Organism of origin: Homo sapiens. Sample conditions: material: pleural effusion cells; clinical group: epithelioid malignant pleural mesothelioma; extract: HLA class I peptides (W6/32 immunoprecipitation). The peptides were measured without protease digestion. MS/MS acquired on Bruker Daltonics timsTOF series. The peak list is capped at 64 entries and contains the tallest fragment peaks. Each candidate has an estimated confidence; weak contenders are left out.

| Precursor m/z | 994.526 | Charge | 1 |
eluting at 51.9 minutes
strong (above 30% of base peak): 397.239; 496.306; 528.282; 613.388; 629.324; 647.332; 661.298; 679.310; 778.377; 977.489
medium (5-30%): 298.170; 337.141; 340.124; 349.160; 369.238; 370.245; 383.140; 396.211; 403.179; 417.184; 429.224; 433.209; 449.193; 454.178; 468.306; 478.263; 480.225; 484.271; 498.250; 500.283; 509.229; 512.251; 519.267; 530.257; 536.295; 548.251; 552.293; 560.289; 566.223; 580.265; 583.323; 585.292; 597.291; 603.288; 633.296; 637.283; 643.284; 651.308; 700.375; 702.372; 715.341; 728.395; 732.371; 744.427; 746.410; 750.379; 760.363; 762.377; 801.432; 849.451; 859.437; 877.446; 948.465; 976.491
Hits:
1. SYMPSLVVV - confident
Mods: none
Chemical formula: C46H75N9O13S
Monoisotopic mass: 993.5205 Da
Explained intensity: 47%
Bond coverage: 6 of 8
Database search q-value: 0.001
Source protein: E3 ubiquitin-protein ligase HERC2 (HERC2, O95714)
Residues: 2843-2851
Organism: Homo sapiens
Peak identities: 778.377 = b7+, 661.298 = b6-H2O+, 679.310 = b6+, 397.239 = int. PSLV, 496.306 = int. PSLVV, 613.388 = y6+, 977.489 = parent-NH3+, 298.170 = int. PSL, 760.363 = b7-H2O+, 877.446 = b8+, 651.308 = a6+, 744.427 = y7+, 750.379 = a7+, 566.223 = b5+, 859.437 = b8-H2O+, 849.451 = a8+